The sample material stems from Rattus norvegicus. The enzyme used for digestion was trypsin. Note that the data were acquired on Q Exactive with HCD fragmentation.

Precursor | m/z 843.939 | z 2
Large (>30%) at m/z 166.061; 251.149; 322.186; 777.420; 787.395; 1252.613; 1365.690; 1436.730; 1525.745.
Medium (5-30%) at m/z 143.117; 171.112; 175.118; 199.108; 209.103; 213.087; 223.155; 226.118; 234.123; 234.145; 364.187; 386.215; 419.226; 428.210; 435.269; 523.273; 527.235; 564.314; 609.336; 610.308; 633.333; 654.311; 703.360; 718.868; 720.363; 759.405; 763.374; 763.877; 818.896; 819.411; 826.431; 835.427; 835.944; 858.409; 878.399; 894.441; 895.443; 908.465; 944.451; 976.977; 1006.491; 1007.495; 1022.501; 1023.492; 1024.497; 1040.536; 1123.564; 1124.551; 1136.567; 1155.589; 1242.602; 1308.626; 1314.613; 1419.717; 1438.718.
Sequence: IHALEVELQNVGQSK with a sodium ion in place of a proton (+21.982 Da) (unlocalised) - high
Observed mass: 1685.863 Da
Fragment ions: 1436.730 (y13), 251.149 (b2), 322.186 (b3), 787.395 (y14^2), 1252.613 (y11), 1365.690 (y12), 1024.497 (y9), 1123.564 (y10), 209.103 (internal-HA), 234.145 (y2), 435.269 (b4), 223.155 (a2), 1006.491 (y9-18), 419.226 (y4), 718.868 (y13^2), 1419.717 (y13-17), 564.314 (b5), 835.427 (parent-17^2)